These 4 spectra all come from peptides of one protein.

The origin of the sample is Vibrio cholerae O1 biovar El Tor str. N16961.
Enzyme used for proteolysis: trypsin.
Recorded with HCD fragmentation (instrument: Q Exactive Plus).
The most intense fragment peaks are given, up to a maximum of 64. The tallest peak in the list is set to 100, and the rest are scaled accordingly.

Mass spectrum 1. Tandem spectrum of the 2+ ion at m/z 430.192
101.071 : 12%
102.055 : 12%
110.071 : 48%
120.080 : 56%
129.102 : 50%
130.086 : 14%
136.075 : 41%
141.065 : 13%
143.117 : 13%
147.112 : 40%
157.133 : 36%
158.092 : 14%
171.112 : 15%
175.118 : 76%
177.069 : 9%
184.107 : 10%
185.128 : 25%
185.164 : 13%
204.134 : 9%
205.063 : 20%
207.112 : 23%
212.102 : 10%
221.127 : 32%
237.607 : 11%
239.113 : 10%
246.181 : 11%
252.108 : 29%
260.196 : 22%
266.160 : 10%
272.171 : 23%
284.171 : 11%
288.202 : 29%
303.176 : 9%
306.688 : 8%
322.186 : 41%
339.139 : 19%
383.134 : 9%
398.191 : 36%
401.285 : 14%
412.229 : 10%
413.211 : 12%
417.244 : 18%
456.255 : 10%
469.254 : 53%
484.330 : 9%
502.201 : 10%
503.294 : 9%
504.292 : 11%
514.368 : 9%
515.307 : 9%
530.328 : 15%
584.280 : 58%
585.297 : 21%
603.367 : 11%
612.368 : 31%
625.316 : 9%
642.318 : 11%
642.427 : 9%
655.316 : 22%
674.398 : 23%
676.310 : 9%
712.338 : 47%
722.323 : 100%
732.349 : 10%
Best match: M(ox)GADFFR (99%)
Peak identities:
immonium F	120.080
b(2)-CH4SO+	141.065
y(1)-NH3+	158.092
y(1)+	175.118
a(2)+	177.069
b(2)+	205.063
b(3)-CH4SO+	212.102
y(2)+	322.186
precursor-CH4SO++	398.191
y(3)+	469.254
y(4)+	584.280
y(5)+	655.316
y(6)+	712.338

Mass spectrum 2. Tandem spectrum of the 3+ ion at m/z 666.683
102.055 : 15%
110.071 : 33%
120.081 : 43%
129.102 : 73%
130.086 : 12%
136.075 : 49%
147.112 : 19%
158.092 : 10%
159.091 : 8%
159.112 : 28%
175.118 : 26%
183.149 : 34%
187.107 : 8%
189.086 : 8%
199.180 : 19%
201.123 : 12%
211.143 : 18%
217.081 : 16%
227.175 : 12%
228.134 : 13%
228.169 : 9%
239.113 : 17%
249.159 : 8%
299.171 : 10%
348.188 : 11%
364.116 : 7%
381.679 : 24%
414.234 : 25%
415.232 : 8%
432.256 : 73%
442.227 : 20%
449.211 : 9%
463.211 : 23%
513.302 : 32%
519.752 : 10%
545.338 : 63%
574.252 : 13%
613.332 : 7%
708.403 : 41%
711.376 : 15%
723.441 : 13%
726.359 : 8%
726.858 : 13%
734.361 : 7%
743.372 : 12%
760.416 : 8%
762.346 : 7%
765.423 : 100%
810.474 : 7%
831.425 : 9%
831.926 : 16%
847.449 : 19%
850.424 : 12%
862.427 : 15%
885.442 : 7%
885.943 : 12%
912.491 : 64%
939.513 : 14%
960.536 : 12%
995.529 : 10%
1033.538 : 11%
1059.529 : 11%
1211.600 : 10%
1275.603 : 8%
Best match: VKADVPLSEM(ox)FGYIGSLR (99%)
Peak identities:
immonium E	102.055
immonium F	120.081
immonium Y	136.075
y(1)-NH3+	158.092
y(1)+	175.118
internal SE-CO	189.086
internal LS	201.123
b(2)-NH3+	211.143
internal SE	217.081
b(2)+	228.169
internal SEM(ox)	364.116
b(4)+	414.234
y(4)-NH3+	415.232
y(4)+	432.256
b(5)+	513.302
y(5)+	545.338
internal PLSEM(ox)	574.252
y(6)+	708.403
y(13)-CH4SO++	711.376
b(7)+	723.441
y(13)-H2O++	734.361
y(13)++	743.372
y(7)+	765.423
b(8)+	810.474
y(15)++	850.424
y(16)++	885.943
y(8)+	912.491
b(9)+	939.513
y(9)-CH4SO+	995.529
y(9)+	1059.529
y(11)-CH4SO+	1211.600
y(11)+	1275.603

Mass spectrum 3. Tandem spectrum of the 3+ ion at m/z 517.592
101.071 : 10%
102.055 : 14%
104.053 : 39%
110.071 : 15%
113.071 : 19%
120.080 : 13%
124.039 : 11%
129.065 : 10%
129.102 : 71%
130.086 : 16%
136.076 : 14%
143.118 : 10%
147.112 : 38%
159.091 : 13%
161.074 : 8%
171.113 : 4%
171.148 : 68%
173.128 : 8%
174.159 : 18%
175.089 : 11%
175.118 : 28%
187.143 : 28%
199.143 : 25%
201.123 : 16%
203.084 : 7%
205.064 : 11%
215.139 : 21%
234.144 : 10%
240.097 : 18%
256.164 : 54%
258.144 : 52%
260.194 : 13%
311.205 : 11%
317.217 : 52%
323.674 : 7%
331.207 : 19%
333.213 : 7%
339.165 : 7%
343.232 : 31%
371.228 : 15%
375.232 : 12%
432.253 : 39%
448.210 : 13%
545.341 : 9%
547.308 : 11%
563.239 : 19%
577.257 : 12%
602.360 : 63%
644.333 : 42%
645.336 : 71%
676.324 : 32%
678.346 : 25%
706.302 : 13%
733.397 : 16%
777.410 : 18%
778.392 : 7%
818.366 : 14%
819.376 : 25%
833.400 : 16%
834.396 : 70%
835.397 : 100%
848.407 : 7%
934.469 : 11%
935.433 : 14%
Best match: GM(ox)IKDQEMGLTGVR (99%)
Peak identities:
immonium Q	101.071
immonium E	102.055
immonium M	104.053
y(1)+	175.118
b(2)+	205.064
y(3)+	331.207
y(4)+	432.253
y(5)+	545.341
y(6)+	602.360
y(7)+	733.397
b(7)+	818.366

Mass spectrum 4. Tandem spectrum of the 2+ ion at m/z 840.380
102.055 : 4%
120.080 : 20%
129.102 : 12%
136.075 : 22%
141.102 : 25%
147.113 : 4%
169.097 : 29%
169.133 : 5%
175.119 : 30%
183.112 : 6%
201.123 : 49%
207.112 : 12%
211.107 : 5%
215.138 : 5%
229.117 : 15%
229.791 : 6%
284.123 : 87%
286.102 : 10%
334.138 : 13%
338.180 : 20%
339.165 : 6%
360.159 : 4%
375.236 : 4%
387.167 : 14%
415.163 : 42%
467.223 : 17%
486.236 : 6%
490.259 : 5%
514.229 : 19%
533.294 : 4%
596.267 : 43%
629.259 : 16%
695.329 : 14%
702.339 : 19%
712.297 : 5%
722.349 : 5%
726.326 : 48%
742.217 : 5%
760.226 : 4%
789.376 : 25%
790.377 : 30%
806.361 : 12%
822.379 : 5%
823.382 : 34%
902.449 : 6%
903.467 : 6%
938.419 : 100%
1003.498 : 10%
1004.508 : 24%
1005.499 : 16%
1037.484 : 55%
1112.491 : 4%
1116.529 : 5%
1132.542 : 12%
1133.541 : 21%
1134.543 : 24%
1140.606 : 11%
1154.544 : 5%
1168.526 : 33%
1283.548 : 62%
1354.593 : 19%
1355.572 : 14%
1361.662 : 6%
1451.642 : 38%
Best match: EVPADMVDQVEEYR (99%)
Peak identities:
a(1)+	102.055
immonium Y	136.075
internal PA-CO	141.102
internal PA	169.097
y(1)+	175.119
a(2)+	201.123
b(2)-H2O+	211.107
b(2)+	229.117
internal PAD	284.123
y(2)+	338.180
internal PADM	415.163
y(3)+	467.223
internal PADMV	514.229
y(4)+	596.267
internal PADMVD	629.259
y(5)+	695.329
y(12)++	726.326
y(6)-NH3+	806.361
y(7)+	938.419
y(8)+	1037.484
y(9)+	1168.526
y(10)+	1283.548
y(11)+	1354.593
y(12)+	1451.642

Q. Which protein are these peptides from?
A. Elongation factor G 2 (fusA2, Q9KPM5).

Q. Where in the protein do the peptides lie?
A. MGADFFR (137-143), EVPADMVDQVEEYR (196-209), GMIKDQEMGLTGVR (626-639), VKADVPLSEMFGYIGSLR (640-657).

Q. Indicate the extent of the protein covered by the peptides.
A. covered=53; length=695 residues; coverage=8%